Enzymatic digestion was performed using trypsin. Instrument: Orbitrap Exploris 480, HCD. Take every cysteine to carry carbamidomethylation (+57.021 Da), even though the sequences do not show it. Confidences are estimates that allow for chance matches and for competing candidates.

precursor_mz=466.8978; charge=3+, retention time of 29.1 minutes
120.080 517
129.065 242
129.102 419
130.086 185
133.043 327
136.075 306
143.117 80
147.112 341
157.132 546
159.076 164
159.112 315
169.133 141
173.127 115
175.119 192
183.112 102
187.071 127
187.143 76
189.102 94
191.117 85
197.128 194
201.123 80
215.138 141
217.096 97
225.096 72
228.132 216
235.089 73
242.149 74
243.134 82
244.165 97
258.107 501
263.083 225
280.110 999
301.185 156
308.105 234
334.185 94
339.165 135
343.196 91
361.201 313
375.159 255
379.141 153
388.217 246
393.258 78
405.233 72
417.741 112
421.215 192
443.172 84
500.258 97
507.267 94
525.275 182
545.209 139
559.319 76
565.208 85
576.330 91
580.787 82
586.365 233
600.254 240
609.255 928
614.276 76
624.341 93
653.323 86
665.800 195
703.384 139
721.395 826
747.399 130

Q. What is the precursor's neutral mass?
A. Subtract 1.00728 from the m/z and multiply the result by 3: 1397.672 Da.

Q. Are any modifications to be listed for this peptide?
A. No modification to report.

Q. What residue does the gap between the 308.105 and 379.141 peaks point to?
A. Between the peaks lies a gap of 71.036, matching alanine (A), for which the residue mass is 71.037.

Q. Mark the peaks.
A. 147.112 -> y1 +K, 301.185 -> y3 +PG, 388.217 -> y4 +S, 525.275 -> y5 +H, 624.341 -> y6 +V, 721.395 -> y7 +P, 361.201 -> y7++, 417.741 -> y8++ +I, 308.105 -> b2 +CF, 379.141 -> b3 +A, 565.208 -> b5 +GE, 129.102 -> y1-H2O, 130.086 -> y1-NH3, 507.267 -> y5-H2O, 703.384 -> y7-H2O, 133.043 -> a1, 280.110 -> a2, 258.107 -> int(AGE), 334.185 -> int(PVH), 421.215 -> int(PVHS), 120.080 -> imm(F)

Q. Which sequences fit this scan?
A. CFAGEIPVHSPGK
Posterior probability: 99%

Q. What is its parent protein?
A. Protein Skeletor (CELE_F20D1.3, Q93535), residues 76 to 88.

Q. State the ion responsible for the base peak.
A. It is a2 at m/z 280.110: the first 2 residues (CF), charge 1+, minus CO.

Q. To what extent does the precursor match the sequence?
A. Calculation gives m/z 466.8993, hence an error of -3.3 ppm.